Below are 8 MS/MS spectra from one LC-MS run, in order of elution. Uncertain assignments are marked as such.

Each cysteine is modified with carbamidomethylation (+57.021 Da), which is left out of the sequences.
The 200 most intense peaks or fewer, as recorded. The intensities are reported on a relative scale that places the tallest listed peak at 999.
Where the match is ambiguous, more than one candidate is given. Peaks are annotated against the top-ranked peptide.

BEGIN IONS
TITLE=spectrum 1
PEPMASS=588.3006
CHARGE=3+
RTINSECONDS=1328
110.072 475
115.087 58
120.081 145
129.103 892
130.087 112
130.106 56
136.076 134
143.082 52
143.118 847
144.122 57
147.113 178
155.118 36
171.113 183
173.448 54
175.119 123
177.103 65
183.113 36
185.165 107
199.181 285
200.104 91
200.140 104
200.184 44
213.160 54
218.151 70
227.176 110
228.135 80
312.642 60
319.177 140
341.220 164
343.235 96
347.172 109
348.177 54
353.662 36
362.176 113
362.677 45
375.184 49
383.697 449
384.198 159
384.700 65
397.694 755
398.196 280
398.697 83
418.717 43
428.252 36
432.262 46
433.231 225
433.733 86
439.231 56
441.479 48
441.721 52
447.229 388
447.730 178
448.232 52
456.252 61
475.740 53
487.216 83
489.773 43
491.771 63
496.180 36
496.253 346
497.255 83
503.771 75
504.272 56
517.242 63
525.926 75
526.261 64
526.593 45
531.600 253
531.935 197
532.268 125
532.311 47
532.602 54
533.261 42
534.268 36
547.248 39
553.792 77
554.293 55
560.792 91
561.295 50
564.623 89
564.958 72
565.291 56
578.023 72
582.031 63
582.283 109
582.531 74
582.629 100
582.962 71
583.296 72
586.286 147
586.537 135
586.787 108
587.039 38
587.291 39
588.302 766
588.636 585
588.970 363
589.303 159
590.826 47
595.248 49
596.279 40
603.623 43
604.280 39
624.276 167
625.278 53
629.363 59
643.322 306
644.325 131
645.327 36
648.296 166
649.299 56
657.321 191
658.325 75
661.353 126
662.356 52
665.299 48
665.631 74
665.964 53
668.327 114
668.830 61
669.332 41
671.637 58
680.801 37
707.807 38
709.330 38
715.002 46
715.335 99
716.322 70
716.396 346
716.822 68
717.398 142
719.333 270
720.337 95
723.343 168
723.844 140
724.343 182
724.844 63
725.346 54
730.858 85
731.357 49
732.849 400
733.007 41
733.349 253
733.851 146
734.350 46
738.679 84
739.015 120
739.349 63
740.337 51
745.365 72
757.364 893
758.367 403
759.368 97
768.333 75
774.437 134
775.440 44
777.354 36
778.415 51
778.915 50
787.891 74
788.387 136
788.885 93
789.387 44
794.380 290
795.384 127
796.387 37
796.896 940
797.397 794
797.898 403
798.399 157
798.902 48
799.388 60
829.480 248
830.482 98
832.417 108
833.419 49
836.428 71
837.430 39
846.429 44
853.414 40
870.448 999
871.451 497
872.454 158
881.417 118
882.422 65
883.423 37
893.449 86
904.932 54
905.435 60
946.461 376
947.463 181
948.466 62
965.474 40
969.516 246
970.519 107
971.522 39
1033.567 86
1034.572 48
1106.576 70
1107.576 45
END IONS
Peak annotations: no ion series assigned
Putative peptide: none found
Some peaks fit a peptide that may have been co-isolated: IINLATEQDR (2+, m/z 586.82): y_1 175.119; b_2 227.176; b_3 341.220; y_4 547.248; y_5 648.296; y_6 719.333; y_7 832.417; y_8 946.461

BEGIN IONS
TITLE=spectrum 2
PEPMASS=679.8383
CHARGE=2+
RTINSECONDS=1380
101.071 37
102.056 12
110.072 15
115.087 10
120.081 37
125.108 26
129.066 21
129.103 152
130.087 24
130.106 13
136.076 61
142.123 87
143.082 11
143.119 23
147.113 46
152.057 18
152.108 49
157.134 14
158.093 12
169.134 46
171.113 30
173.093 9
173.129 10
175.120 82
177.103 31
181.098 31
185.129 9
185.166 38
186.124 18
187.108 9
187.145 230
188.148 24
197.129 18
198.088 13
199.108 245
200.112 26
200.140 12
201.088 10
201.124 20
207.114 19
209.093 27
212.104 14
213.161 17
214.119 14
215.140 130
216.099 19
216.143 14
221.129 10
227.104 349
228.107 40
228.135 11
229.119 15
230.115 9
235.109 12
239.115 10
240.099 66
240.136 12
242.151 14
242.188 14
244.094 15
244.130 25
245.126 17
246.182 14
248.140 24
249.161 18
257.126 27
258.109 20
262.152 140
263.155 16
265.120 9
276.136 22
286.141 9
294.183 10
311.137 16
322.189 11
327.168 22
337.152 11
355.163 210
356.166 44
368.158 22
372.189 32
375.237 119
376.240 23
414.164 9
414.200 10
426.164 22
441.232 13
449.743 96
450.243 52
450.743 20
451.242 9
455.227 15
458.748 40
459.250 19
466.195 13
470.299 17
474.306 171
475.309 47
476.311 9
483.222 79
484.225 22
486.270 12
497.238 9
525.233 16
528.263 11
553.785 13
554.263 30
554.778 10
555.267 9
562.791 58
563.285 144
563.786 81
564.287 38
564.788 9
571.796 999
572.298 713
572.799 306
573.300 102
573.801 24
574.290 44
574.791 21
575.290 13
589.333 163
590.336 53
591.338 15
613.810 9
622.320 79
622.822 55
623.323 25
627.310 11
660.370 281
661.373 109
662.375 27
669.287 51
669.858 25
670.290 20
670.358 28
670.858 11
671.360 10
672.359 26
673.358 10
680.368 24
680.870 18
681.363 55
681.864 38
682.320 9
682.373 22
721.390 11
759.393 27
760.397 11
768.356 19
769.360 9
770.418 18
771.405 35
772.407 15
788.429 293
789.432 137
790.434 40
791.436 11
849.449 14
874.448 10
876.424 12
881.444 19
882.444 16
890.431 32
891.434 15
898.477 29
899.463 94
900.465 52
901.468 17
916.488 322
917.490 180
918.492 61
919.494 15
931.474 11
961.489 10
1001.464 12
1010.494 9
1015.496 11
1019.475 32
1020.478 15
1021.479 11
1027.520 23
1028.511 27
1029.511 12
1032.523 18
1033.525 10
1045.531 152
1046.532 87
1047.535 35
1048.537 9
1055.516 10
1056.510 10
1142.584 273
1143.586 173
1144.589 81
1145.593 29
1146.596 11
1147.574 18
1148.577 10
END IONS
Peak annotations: no ion series assigned
Putative peptide: unknown

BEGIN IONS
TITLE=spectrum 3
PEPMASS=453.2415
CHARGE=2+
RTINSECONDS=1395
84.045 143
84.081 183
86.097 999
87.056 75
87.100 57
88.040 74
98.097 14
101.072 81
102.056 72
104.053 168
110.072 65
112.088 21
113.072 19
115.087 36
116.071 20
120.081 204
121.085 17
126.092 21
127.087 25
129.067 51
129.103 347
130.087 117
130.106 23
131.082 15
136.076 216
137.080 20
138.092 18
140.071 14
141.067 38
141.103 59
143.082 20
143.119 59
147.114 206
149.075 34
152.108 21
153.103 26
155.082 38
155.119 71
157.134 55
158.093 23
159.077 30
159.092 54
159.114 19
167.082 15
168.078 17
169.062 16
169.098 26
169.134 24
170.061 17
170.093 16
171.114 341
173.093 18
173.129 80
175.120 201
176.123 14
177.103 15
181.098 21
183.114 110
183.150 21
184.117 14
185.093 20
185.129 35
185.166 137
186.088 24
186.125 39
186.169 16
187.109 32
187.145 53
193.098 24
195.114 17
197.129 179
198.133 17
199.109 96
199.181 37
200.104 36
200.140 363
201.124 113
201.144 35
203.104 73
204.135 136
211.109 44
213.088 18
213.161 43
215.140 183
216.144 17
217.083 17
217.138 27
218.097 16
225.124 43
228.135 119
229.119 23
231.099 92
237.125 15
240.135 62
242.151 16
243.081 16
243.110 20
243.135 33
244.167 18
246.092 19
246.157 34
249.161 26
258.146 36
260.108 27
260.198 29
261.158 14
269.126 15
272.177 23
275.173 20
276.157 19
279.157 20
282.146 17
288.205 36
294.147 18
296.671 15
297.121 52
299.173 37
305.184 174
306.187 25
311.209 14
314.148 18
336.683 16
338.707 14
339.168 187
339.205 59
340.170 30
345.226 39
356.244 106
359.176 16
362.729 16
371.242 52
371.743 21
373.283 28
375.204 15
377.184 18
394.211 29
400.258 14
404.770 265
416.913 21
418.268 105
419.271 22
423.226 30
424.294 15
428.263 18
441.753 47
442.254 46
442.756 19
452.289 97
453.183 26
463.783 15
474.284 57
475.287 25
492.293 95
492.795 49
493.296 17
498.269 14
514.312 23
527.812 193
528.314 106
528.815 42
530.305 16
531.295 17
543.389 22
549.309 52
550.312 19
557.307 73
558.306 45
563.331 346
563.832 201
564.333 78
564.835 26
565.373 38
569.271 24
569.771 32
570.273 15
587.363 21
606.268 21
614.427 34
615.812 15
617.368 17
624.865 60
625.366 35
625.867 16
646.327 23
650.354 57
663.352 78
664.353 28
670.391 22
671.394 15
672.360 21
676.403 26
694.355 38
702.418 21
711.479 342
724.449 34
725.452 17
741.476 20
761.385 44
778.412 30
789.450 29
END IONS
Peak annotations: y_1 147.114; y_2 204.135; y_3 305.184; y_4 418.268; y_5 549.309; y_6 663.352; b_2 243.135; y_1-H2O 129.103; y_1-NH3 130.087; y_2-H2O 186.125; y_2-NH3 187.109; y_4-H2O 400.258; y_4-NH3++ 201.124; y_5-H2O 531.295; y_6-NH3 646.327; b_2-H2O 225.124; b_3-H2O 339.168; a_1 102.056; a_2 215.140; int LNM 359.176; immonium E-H2O 84.045; immonium K-NH3 84.081; immonium L/I 86.097; immonium N 87.056; immonium M 104.053; immonium L/I isotope 87.100; y_1-H2O isotope 130.106; a_2 isotope 216.144; y_3 isotope 306.187; b_3-H2O isotope 340.170; y_4 isotope 419.271; y_5 isotope 550.312; y_6 isotope 664.353
Putative peptide: ELNMLTGK
Assignment confidence: 0.95
Also possible: none found
Residues the ladder does not order: E1-L2

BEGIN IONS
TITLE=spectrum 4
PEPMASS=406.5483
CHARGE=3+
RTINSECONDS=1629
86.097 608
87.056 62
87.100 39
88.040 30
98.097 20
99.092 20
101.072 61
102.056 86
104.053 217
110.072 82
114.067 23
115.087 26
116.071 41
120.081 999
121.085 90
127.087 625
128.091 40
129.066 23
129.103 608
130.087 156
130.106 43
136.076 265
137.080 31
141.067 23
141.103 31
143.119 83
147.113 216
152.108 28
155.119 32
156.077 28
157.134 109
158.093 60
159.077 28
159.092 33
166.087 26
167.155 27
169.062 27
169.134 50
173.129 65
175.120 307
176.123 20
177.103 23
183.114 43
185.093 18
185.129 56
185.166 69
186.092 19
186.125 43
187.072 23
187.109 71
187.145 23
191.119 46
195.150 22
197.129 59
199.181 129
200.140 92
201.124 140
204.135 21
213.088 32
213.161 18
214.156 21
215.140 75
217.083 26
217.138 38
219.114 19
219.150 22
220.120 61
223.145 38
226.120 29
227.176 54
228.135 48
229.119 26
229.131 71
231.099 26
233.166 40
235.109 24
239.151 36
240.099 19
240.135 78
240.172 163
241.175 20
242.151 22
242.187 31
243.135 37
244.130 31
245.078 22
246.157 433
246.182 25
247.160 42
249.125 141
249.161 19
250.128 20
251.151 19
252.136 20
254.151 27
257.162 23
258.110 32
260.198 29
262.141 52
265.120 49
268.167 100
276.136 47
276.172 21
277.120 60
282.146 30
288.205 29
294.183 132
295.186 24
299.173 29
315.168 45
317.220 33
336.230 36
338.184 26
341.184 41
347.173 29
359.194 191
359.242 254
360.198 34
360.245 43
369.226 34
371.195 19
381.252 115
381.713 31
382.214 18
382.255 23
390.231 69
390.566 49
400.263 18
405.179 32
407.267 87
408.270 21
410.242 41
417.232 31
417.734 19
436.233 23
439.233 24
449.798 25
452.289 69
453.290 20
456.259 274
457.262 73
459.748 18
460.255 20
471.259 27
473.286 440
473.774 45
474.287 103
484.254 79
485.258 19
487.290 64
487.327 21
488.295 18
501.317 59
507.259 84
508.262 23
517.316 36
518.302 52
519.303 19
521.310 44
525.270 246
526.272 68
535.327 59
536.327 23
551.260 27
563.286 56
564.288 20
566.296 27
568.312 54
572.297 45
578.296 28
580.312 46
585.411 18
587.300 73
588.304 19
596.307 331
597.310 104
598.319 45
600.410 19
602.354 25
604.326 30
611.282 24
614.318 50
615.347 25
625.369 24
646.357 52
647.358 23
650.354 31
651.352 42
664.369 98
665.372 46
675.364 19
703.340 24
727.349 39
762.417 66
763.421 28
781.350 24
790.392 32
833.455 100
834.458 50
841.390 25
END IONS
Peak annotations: y_1 175.120; y_2 246.157; y_3 359.242; y_4 473.286; y_5 604.326; y_6 675.364; y_6++ 338.184; y_7 790.392; y_8++ 459.748; b_2 187.072; b_6 614.318; y_1-NH3 158.093; y_2-NH3 229.131; y_4-NH3 456.259; y_5-NH3 587.300; b_2-H2O 169.062; b_3-H2O 282.146; b_4-H2O 410.242; b_5-H2O 525.270; b_6-H2O 596.307; b_7-H2O 727.349; b_8-H2O 841.390; a_1 102.056; a_2 159.077; int NIA 299.173; int KDA 315.168; immonium L/I 86.097; immonium N 87.056; immonium D 88.040; immonium M 104.053; immonium L/I isotope 87.100; y_1 isotope 176.123; y_2 isotope 247.160; y_3 isotope 360.245; y_4-NH3 isotope 457.262; y_4 isotope 474.287; b_5-H2O isotope 526.272; y_5-NH3 isotope 588.304; b_6-H2O isotope 597.310; b_6-H2O 2nd isotope 598.319
Putative peptide: EGLKDAMNIAR
Assignment confidence: 0.98
Also possible: none found
Residues the ladder does not order: E1-G2

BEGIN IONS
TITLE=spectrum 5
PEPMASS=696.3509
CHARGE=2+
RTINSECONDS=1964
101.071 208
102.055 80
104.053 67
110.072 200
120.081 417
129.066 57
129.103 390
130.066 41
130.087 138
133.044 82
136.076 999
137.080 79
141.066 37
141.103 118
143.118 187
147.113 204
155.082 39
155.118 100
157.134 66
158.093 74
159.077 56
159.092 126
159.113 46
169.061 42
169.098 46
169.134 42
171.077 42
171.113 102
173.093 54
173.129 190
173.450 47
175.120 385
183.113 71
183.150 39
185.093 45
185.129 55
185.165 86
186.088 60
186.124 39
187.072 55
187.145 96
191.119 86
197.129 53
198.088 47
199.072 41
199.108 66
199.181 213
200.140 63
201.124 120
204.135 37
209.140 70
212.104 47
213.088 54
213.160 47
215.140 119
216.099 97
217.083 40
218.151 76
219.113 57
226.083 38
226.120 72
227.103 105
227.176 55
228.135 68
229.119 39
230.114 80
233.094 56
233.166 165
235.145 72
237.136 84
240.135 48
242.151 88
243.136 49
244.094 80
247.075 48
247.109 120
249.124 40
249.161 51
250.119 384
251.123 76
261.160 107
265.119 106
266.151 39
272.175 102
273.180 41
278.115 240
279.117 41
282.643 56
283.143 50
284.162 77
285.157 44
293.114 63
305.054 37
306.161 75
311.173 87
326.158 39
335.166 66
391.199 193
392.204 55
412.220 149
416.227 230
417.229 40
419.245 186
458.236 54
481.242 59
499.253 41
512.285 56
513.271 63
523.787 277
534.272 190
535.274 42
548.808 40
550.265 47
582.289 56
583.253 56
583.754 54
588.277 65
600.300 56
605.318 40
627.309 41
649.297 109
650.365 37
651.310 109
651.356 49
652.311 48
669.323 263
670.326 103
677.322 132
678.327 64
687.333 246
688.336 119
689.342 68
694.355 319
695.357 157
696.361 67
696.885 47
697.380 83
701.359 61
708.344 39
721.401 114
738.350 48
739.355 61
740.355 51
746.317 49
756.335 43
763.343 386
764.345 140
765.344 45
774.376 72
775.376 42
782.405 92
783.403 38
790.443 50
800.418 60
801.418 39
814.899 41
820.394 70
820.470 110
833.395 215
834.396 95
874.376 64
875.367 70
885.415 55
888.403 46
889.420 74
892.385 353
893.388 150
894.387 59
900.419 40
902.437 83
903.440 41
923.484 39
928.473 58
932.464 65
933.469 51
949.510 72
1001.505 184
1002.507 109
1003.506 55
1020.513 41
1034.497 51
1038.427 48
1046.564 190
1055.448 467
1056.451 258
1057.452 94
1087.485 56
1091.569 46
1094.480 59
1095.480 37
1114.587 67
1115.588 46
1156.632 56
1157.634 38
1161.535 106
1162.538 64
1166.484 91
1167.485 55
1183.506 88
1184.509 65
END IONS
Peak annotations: no ion series assigned
Putative peptide: unknown

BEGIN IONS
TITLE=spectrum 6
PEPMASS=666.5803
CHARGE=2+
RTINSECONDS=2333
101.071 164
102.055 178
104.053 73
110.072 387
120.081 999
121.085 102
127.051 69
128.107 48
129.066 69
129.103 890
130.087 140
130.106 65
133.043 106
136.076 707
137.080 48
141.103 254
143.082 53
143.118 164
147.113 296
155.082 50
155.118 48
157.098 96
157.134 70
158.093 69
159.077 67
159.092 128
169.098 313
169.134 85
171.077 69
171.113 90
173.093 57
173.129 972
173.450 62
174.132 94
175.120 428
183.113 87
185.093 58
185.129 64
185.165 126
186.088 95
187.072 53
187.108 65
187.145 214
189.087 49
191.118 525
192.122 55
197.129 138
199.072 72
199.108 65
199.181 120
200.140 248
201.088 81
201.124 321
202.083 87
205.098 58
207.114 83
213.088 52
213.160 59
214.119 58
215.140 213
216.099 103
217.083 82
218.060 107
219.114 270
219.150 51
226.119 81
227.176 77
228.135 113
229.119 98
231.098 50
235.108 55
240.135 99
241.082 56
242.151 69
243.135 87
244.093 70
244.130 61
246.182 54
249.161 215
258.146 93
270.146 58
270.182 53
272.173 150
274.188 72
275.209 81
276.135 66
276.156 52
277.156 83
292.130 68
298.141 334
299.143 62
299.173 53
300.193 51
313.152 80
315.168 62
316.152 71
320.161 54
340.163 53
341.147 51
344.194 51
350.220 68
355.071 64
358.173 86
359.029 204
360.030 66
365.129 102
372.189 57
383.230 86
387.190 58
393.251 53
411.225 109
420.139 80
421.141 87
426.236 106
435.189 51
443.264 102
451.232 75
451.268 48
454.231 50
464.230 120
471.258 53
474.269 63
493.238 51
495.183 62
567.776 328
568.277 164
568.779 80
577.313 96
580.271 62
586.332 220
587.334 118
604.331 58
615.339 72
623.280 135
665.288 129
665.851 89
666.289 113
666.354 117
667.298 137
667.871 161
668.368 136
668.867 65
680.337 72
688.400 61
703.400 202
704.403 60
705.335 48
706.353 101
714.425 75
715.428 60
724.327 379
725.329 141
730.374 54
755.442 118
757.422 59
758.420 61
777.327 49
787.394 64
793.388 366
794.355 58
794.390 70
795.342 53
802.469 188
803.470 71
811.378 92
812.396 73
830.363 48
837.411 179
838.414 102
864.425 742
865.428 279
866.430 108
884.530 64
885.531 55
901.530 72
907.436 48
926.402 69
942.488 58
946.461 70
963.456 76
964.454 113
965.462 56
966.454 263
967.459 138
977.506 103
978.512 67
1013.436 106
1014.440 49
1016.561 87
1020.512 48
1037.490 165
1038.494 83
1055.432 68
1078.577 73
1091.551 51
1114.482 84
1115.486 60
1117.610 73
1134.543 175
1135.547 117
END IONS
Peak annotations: no ion series assigned
Putative peptide: none found

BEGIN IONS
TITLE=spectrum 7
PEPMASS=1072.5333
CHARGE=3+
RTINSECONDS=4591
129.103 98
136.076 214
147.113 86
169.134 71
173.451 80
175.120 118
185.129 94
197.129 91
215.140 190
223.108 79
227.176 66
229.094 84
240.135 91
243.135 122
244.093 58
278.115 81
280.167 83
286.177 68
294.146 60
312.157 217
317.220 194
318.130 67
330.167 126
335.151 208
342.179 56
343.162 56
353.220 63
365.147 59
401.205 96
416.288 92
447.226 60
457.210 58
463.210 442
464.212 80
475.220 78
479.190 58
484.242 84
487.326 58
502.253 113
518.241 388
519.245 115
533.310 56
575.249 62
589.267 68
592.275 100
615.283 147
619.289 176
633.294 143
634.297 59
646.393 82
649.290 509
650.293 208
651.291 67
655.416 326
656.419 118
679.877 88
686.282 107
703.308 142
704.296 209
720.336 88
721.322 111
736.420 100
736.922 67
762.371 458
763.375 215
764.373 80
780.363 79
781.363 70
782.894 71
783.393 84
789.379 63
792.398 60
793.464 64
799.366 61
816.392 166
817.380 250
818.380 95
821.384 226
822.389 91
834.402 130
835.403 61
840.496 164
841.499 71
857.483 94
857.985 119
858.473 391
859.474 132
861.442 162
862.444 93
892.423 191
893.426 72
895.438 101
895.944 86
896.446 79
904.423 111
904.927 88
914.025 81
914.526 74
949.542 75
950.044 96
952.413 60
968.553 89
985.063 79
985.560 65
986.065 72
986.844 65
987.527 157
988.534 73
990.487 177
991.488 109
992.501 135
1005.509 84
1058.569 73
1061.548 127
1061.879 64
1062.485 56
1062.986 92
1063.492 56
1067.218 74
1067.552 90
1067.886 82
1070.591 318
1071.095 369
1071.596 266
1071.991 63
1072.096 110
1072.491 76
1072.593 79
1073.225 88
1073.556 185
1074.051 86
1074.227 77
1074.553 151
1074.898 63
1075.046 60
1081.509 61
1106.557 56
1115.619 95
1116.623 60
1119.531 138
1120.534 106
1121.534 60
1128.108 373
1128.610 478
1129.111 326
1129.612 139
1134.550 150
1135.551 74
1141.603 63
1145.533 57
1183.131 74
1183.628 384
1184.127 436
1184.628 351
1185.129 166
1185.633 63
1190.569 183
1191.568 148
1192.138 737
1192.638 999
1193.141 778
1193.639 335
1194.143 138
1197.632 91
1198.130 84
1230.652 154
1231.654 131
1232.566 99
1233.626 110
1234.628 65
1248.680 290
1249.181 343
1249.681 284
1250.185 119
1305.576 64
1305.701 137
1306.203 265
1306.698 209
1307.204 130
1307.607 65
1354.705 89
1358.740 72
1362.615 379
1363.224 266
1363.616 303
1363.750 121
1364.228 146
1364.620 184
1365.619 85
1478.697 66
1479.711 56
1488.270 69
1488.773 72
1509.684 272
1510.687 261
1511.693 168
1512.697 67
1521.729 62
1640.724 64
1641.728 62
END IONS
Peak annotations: y_1 147.113; y_4 518.241; y_5 619.289; y_6 720.336; y_7 821.384; y_8 892.423; y_9 1005.509; y_10 1134.550; y_11 1233.626; b_2 227.176; y_1-H2O 129.103; y_6-NH3 703.308; b_15-H2O++ 782.894; b_15-NH3++ 783.393; immonium Y 136.076; y_4 isotope 519.245; y_7 isotope 822.389; y_8 isotope 893.426; y_10 isotope 1135.551; y_11 isotope 1234.628
Putative peptide: IITEHPNYQGSLGTAISEAVELATTTPNCK
Assignment confidence: 0.90
Also possible: none found
Residues the ladder does not order: T3-A19, P27-C29

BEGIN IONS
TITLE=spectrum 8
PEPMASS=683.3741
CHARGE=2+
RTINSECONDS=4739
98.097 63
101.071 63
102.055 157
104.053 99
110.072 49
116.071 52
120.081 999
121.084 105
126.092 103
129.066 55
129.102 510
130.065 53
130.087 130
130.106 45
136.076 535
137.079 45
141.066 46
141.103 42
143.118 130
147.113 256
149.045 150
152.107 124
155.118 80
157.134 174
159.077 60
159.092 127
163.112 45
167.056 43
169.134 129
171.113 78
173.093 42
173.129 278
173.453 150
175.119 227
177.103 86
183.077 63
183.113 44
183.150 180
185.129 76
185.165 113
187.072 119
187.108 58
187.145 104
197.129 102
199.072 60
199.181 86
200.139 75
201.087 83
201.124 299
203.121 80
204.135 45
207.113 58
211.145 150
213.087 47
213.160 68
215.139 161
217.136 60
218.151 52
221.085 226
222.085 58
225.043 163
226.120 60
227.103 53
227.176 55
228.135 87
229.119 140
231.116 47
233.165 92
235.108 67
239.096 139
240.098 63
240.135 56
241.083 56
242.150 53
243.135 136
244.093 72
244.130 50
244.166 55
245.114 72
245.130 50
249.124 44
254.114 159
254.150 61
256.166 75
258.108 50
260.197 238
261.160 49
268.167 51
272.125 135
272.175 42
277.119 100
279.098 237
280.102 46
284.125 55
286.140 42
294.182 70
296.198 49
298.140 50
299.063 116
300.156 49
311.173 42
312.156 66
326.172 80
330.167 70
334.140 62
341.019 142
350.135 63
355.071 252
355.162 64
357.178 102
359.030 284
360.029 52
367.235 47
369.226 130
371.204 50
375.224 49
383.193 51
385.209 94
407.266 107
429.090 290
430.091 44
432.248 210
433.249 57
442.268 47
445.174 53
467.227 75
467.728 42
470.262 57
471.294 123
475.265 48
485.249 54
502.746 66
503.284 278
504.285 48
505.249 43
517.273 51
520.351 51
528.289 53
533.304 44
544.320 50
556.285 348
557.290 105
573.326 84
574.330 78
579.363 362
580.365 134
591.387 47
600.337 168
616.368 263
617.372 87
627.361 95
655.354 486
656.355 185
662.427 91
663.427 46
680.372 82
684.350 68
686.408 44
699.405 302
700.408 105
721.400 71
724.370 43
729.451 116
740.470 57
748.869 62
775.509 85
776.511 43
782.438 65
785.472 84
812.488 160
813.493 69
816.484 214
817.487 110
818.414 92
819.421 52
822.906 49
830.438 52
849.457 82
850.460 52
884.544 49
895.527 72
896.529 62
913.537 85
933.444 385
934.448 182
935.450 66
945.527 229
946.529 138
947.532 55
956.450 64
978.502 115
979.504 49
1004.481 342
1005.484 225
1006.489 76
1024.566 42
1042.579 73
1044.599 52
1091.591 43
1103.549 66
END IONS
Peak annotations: no ion series assigned
Putative peptide: no peptide assigned

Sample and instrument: Experimental condition: organism: mouse cecal microbiota; treatment: 100% U-13C glucose labelling; medium: deoxygenated M9 medium with 0.3 g/L sodium thioglycolate; setting: anaerobic incubation. Digestion enzyme: trypsin. The spectra come from Orbitrap Fusion Lumos, and fragmentation was by HCD.